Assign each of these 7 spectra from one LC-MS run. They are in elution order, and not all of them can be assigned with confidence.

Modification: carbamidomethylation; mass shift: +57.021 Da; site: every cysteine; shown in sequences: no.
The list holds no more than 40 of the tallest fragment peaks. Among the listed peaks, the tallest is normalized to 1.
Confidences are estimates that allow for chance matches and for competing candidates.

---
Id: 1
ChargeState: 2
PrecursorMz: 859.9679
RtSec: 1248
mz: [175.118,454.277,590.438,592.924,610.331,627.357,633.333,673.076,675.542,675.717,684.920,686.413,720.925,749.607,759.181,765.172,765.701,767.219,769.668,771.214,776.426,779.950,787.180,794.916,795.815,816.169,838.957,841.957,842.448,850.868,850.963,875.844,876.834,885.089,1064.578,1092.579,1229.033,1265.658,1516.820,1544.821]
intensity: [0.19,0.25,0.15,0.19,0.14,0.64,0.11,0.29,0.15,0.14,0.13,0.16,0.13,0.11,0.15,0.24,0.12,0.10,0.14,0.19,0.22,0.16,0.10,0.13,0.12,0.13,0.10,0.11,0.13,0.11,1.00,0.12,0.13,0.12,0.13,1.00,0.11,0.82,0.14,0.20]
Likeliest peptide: LPSRPGAQGVEPQNLR - low, 60%
Peak labels:
y1	175.118
y5	627.357
y12	1265.658
y12^2+	633.333
b4	454.277
b11	1092.579
b15	1544.821
y5-NH3	610.331
y15-NH3^2+	794.916
a11	1064.578
a15	1516.820
precursor-H2O^2+	850.963

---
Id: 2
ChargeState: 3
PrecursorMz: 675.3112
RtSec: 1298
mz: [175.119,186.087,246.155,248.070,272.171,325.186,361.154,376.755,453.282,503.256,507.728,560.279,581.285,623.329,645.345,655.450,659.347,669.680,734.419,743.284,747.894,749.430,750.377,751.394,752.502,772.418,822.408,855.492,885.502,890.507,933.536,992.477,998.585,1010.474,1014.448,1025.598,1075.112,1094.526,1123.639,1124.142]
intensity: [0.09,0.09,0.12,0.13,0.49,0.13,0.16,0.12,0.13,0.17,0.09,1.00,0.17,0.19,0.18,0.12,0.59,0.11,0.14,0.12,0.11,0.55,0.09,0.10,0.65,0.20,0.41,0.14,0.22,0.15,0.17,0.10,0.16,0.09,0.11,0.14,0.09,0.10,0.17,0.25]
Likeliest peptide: HCIAVIDSNPGQEESDPR - low, 60%
Peak labels:
y1	175.119
y2	272.171
y9	1014.448
y9^2+	507.728
b5	581.285
b9	1010.474

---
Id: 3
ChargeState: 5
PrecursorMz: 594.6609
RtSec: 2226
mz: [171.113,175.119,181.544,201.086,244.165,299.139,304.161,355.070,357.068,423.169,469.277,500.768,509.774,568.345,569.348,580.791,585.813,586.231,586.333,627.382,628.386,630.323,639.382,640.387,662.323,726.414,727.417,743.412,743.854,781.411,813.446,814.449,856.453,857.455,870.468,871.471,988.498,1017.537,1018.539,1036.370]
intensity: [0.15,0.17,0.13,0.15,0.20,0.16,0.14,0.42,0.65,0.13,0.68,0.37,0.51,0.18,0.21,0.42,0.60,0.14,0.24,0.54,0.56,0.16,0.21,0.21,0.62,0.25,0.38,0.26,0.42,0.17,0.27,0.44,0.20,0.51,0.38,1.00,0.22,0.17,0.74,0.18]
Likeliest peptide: VCYYYDGDIGNYYYGQGHPM(+15.99)KPHR - fairly high, 90%
Calculated monoisotopic mass: 2968.2697 Da | Precursor mass error: -0.5 ppm | Protein: Histone deacetylase 2 (HDAC2, Q92769) | Species: Homo sapiens | Order not fixed by the main ion series: V1-Y3, Y5-D8, I9-Y12, G15-H18, P19-H23
Peak labels:
y1	175.119
y6	781.411
y10^2+	580.791
y11^2+	662.323
y12^2+	743.854
b3	423.169
b4	586.231
b8	1036.370
y11-CH4SO^2+	630.323
Probably mixed in: GIFGSSAVPQPK [z=2] - b2 171.113, y2 244.165, y4 469.277, y5 568.345, y6 639.382, y7 726.414, y8 813.446, y9 870.468, y10 1017.537

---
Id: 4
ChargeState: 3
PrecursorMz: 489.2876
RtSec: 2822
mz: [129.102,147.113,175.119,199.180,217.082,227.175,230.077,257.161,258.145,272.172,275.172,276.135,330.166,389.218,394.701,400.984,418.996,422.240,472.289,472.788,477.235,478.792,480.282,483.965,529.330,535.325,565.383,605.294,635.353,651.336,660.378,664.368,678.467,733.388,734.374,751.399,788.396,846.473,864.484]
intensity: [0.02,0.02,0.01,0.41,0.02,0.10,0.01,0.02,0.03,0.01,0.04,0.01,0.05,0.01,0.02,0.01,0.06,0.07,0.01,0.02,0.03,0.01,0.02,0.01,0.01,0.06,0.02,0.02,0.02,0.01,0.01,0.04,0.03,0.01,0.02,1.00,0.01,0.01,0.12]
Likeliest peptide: RPLVVIHELFDK - fairly high, 90%
Calculated monoisotopic mass: 1464.8453 Da | Precursor mass error: -2.9 ppm | Protein: Protein HIRA (HIRA, P54198) | Species: Homo sapiens | Order not fixed by the main ion series: R1-V5, F10-D11
Peak labels:
y1	147.113
y5	651.336
y6	788.396
y6^2+	394.701
b5	565.383
b6	678.467
b8^2+	472.788
b9^2+	529.330
b11^2+	660.378
y1-H2O	129.102
b3-H2O^2+	175.119
Probably mixed in: LISELFQK [z=2] - b2 227.175, y2 275.172, y3 422.240, y4 535.325, y5 664.368, y6 751.399, y7 864.484

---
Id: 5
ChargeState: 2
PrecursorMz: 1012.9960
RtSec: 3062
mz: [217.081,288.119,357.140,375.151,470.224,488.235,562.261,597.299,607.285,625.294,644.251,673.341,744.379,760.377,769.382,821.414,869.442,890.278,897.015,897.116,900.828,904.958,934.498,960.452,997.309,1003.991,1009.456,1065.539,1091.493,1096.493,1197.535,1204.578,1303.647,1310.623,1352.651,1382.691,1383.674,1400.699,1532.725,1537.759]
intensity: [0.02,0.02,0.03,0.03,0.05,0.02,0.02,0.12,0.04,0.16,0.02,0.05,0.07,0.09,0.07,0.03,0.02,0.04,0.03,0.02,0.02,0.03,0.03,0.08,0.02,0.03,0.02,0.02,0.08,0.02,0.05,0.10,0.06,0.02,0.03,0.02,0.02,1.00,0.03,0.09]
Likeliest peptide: SEASLHPVLMSEAPWNTR - high, 99%
Calculated monoisotopic mass: 2023.9786 Da | Precursor mass error: -0.5 ppm | Protein: Actin-like protein 6A (ACTL6A, O96019) | Species: Homo sapiens | Order not fixed by the main ion series: S1-E2, S11-E12, P14-R18
Peak labels:
y5	673.341
y6	744.379
y8	960.452
y9	1091.493
y10	1204.578
y11	1303.647
y12	1400.699
y13	1537.759
y13^2+	769.382
y15^2+	869.442
y16^2+	904.958
b2	217.081
b3	288.119
b4	375.151
b5	488.235
b6	625.294
b8	821.414
b9	934.498
b10	1065.539
b13	1352.651
y12-H2O	1382.691
y12-NH3	1383.674
y13-H2O^2+	760.377
b4-H2O	357.140
b5-H2O	470.224
b6-H2O	607.285
a6	597.299
precursor-H2O^2+	1003.991

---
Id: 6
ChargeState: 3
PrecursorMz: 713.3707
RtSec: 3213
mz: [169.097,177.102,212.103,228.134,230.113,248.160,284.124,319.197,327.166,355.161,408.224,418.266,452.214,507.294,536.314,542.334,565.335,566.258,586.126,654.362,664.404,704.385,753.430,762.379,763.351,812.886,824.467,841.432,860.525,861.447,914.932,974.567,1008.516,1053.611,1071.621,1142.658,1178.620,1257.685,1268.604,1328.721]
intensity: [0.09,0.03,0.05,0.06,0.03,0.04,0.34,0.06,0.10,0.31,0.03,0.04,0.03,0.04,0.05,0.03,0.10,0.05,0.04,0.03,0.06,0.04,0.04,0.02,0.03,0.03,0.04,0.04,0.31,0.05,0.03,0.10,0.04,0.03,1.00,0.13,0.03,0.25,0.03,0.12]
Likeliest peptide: NLTLLDSGLYCCLVVEIR - low, 45%; else QLIQDKDHLSQQVGMLER - very low, 10%
The evidence is split between these peptides.
Peak labels (top candidate):
b2	228.134

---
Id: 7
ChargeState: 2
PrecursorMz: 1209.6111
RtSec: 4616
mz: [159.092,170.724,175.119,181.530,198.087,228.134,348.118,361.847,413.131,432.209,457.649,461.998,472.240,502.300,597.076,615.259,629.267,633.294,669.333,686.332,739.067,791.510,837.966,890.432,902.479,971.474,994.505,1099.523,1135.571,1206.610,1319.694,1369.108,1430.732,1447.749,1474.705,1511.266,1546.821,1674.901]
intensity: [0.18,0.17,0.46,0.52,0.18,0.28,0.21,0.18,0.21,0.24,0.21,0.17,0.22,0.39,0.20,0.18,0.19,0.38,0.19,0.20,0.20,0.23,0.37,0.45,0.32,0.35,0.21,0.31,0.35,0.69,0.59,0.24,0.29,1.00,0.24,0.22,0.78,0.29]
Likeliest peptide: ALEDADEKVQLANQIYDLVDR - fairly high, 90%
Calculated monoisotopic mass: 2417.2074 Da | Precursor mass error: +0.1 ppm | Protein: Inhibitor of growth protein 3 (ING3, Q9NXR8) | Species: Homo sapiens | Order not fixed by the main ion series: A1-D6, N13-D17, L18-D20
Peak labels:
y1	175.119
y4	502.300
y9	1135.571
y10	1206.610
y11	1319.694
y12	1447.749
y13	1546.821
y14	1674.901
y14^2+	837.966
y15^2+	902.479
b6	615.259
b9	971.474
b10	1099.523
y12-NH3	1430.732
VQ internal	228.134
DEKV internal	472.240

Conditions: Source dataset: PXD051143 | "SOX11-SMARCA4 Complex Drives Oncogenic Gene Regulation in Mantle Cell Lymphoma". This one is from Homo sapiens. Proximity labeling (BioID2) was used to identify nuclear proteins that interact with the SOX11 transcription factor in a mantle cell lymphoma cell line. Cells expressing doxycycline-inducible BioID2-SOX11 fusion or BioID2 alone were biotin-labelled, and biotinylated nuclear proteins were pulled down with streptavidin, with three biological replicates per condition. Recorded for this sample: strain: JVM2; material: nuclear protein extract; genotype: BioID2-SOX11 fusion; treatment: doxycycline 0.1 ug/mL and biotin 50 uM; time: 24 h; extract: streptavidin pull-down of biotinylated proteins. Proteins were digested with trypsin. Instrument used: Orbitrap Fusion Lumos. Fragmentation used: HCD.